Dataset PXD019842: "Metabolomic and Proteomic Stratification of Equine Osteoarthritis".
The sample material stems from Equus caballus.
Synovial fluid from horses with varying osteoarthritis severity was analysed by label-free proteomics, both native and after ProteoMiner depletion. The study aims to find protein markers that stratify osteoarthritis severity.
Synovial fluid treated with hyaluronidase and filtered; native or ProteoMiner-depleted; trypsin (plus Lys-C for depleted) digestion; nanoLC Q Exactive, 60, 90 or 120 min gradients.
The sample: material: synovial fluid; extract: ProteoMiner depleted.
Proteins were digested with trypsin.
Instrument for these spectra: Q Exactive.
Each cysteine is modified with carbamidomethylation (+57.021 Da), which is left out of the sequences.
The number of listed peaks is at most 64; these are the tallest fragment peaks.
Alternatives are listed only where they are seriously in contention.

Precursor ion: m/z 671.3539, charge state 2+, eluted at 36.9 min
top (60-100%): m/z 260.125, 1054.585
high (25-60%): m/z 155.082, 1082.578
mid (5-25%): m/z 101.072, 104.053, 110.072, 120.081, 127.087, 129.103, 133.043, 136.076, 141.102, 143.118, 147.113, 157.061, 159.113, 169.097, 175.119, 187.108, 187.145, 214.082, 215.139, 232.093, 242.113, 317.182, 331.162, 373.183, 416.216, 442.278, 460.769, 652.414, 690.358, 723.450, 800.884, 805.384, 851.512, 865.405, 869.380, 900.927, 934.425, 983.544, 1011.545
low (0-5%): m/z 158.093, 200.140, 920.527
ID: VSVRPLAQCAPGS (confidence 99%)
Formula: C56H96N18O18S; Monoisotopic mass: 1340.6871 Da; Error: +4.6 ppm; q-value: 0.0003; Protein: Cartilage oligomeric matrix protein (COMP, F6U3D3); Residues: 87-99; Protein's organism: Equus caballus; Specificity: one end was not made by the enzyme; Residues the ladder does not order: V1-S2, V3-R4, P5-L6, P11-S13
Fragment annotation: 101.072 -> Q immonium | 133.043 -> C(cam) immonium | 159.113 -> a2 | 169.097 -> b2-H2O | 187.108 -> b2 | 242.113 -> y3-H2O | 260.125 -> y3 | 331.162 -> y4 | 442.278 -> b4 | 652.414 -> b6 | 723.450 -> b7 | 851.512 -> b8 | 983.544 -> a9 | 1011.545 -> b9 | 1054.585 -> a10 | 1082.578 -> b10